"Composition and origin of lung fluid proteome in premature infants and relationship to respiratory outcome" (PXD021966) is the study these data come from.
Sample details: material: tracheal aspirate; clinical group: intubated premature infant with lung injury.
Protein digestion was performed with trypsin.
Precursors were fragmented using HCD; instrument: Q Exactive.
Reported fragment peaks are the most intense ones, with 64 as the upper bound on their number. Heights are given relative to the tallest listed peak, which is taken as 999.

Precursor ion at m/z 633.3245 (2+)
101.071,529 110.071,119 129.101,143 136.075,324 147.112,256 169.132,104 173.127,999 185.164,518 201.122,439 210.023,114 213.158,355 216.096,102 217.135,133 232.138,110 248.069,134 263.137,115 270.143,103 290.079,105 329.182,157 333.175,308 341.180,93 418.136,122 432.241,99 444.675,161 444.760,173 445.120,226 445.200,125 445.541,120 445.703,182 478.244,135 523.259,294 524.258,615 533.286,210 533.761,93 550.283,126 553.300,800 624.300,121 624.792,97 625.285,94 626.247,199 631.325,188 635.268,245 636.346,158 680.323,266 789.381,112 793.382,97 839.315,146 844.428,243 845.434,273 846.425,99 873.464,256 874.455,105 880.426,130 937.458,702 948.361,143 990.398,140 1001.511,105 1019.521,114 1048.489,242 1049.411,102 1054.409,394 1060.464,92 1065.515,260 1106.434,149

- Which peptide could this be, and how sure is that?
  SLQGSIM(+15.99)TVGEK
Conf.: 0.99

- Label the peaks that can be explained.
  101.071 → imm Q
129.101 → y1-H2O
147.112 → y1
173.127 → a2
201.122 → b2
329.182 → b3
333.175 → y3
432.241 → y4
524.258 → y10-H2O++
533.286 → y5
680.323 → y6
873.464 → y9-CH4SO
937.458 → y9
1048.489 → y10-NH3
1065.515 → y10

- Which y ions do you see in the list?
  y1, y3, y4, y5, y6, y9 and y10.